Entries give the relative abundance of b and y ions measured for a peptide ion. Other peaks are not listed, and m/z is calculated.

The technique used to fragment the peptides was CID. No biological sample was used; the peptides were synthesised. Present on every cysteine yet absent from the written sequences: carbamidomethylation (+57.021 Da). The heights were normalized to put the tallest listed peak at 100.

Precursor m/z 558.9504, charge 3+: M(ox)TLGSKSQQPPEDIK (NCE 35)
188.116  1 [y3^2];
249.090  18 [b2];
260.197  41 [y2];
301.163  1 [y5^2];
349.690  14 [y6^2];
361.181  1 [b7^2];
362.174  11 [b3];
375.224  4 [y3];
413.719  2 [y7^2];
419.196  2 [b4];
425.210  4 [b8^2];
477.748  2 [y8^2];
489.240  12 [b9^2];
504.266  8 [y4];
506.228  4 [b5];
521.264  6 [y9^2];
537.766  45 [b10^2];
585.312  4 [y10^2];
586.292  2 [b11^2];
601.319  6 [y5];
628.828  5 [y11^2];
634.323  2 [b6];
650.814  2 [b12^2];
657.338  100 [y12^2];
698.372  46 [y6];
708.327  21 [b13^2];
713.880  81 [y13^2];
721.355  4 [b7];
764.404  13 [y14^2];
764.869  13 [b14^2];
826.430  3 [y7];
849.413  3 [b8];
954.489  1 [y8];
977.472  9 [b9];
1041.521  1 [y9];
1074.525  1 [b10];
1169.616  1 [y10];
1171.578  1 [b11];
1313.670  1 [y12]

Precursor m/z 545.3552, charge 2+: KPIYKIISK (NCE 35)
226.155  5 [b2];
230.660  1 [y4^2];
234.145  8 [y2];
251.655  1 [b4^2];
294.708  1 [y5^2];
339.239  3 [b3];
347.229  4 [y3];
372.244  1 [b6^2];
376.239  1 [y6^2];
428.786  2 [b7^2];
432.781  3 [y7^2];
460.313  5 [y4];
481.308  100 [y8^2];
502.302  7 [b4];
588.408  5 [y5];
630.397  3 [b5];
743.481  5 [b6];
751.471  25 [y6];
856.565  15 [b7];
864.555  20 [y7];
943.598  17 [b8];
961.608  69 [y8]

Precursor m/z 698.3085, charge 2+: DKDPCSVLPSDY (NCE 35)
244.129  1 [b2];
297.108  3 [y2];
352.139  1 [b6^2];
359.156  3 [b3];
384.140  2 [y3];
401.674  1 [b7^2];
456.209  1 [b4];
458.216  1 [b8^2];
481.193  85 [y4];
506.742  1 [b9^2];
550.258  1 [b10^2];
594.277  68 [y5];
607.772  7 [b11^2];
616.240  9 [b5];
640.795  1 [y11^2];
703.272  1 [b6];
780.377  4 [y7];
802.340  64 [b7];
915.424  100 [b8];
940.408  1 [y8];
1012.477  1 [b9];
1037.461  4 [y9];
1099.509  3 [b10];
1152.488  8 [y10];
1214.536  2 [b11]

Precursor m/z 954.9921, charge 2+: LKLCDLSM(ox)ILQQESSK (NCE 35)
321.177  2 [y3];
355.270  5 [b3];
450.219  3 [y4];
515.301  4 [b4];
540.274  2 [y9^2];
578.278  12 [y5];
602.327  6 [b10^2];
630.328  18 [b5];
640.332  2 [y11^2];
666.357  4 [b11^2];
706.337  23 [y6];
730.386  4 [b12^2];
743.412  14 [b6];
777.861  7 [y13^2];
794.907  9 [b13^2];
819.421  100 [y7];
830.444  9 [b7];
834.403  8 [y14^2];
838.423  8 [b14^2];
898.450  32 [y15^2];
932.505  44 [y8];
977.479  9 [b8];
1079.540  16 [y9];
1090.563  24 [b9];
1166.572  21 [y10];
1203.648  21 [b10];
1279.656  30 [y11];
1331.706  26 [b11];
1394.683  7 [y12];
1459.765  5 [b12];
1554.714  13 [y13];
1588.807  9 [b13];
1667.798  7 [y14];
1675.839  2 [b14];
1762.871  3 [b15]